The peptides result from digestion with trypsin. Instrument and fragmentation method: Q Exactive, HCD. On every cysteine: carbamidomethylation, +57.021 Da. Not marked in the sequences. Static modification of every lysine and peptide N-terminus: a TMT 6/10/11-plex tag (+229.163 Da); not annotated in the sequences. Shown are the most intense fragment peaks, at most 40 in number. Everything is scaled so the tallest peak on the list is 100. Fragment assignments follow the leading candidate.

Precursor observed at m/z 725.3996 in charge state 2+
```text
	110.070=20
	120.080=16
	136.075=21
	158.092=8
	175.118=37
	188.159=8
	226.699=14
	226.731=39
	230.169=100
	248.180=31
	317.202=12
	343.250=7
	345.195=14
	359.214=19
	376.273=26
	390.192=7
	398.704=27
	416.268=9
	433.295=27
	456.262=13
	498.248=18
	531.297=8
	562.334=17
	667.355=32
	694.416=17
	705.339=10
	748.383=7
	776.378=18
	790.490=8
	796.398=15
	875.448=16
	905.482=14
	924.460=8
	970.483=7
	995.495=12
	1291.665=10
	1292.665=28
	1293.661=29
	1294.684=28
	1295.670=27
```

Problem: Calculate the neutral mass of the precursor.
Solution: M = (m/z − 1.00728) × 2 = 1448.785 Da.

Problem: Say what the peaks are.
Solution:
| m/z | ion |
|---|---|
| 175.118 | y1 +R |
| 905.482 | y8 |
| 317.202 | b1 +S |
| 416.268 | b2 +V |
| 705.339 | b4 +EC |
| 776.378 | b5 +A |
| 875.448 | b6 +V |
| 158.092 | y1-17 |
| 748.383 | a5 |
| 230.169 | whole tag |

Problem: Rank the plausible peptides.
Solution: SVECAVLSSLR
Confidence in the match: confident, 99%
Other possibilities: nothing close
Likely also present: EPPNEQAVLNMYEGK, charge 3, m/z 726.38; its peaks: y1 376.273, y2 433.295, b2 456.262, y3 562.334, b4 667.355, b5 796.398, b6 924.460, y6 970.483, b7 995.495